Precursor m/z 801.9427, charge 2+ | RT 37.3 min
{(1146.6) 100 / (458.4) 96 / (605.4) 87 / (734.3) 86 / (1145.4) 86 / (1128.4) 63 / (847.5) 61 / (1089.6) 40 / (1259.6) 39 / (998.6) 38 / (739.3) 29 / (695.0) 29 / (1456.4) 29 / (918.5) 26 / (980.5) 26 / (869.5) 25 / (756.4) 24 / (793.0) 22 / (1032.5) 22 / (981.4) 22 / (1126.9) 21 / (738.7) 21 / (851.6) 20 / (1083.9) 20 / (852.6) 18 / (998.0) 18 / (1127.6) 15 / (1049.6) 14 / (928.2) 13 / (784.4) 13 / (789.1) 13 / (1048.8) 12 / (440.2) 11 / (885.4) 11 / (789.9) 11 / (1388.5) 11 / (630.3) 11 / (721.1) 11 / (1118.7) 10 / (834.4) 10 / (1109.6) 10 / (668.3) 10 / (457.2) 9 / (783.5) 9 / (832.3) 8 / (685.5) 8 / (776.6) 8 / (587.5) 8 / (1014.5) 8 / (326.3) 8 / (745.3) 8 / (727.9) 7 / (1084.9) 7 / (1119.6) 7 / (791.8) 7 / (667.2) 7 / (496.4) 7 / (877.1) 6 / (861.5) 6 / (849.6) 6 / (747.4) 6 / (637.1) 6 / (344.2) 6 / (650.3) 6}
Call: ITELGGNAIEFPTIK
Probability: 99%
Mods: none | Calculated mass: 1601.8665 Da | Matched intensity: 67% | Bonds covered: 11 of 14 | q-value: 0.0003 | Precursor neutral mass: 1601.871 Da | Order not fixed by the main ion series: P12-K15
Fragment matches:
| m/z | ion |
|---|---|
| 458.4 | y4 |
| 605.4 | y5 |
| 734.3 | y6 |
| 847.5 | y7 |
| 918.5 | y8 |
| 1032.5 | y9 |
| 1089.6 | y10 |
| 1146.6 | y11 |
| 1259.6 | y12 |
| 630.3 | y12 2+ |
| 1388.5 | y13 |
| 695.0 | y13 2+ |
| 745.3 | y14 2+ |
| 457.2 | b4 |
| 685.5 | b7 |
| 756.4 | b8 |
| 869.5 | b9 |
| 998.6 | b10 |
| 1145.4 | b11 |
| 1014.5 | y9-H2O |
| 326.3 | b3-H2O |
| 496.4 | b5-H2O |
| 667.2 | b7-H2O |
| 668.3 | b7-NH3 |
| 739.3 | b8-NH3 |
| 980.5 | b10-H2O |
| 1127.6 | b11-H2O |
| 440.2 | y4-H2O or b4-NH3 |
| 793.0 | parent-H2O 2+ |

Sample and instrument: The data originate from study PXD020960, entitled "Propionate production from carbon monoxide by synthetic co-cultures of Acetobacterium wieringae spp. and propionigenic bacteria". The study covers Acetobacterium wieringae and Anaerotignum neopropionicum DSM 3847. Sample details: strain: Acetobacterium wieringae strain JM + Anaerotignum neopropionicum DSM 3847; material: cell pellet; treatment: carbon monoxide with 20 mM acetate; medium: basal medium with 1 mM formate, 0.1 g/L yeast extract, 20 mM acetate, CO/N2/CO2 (50:30:20) headspace; time: day 4; extract: SDS lysate, in-gel trypsin digest; fraction: gel slice 1. Proteins were cut into peptides with trypsin. Recorded with CID fragmentation (instrument: LTQ Orbitrap). Fragment tolerance: 0.5 m/z.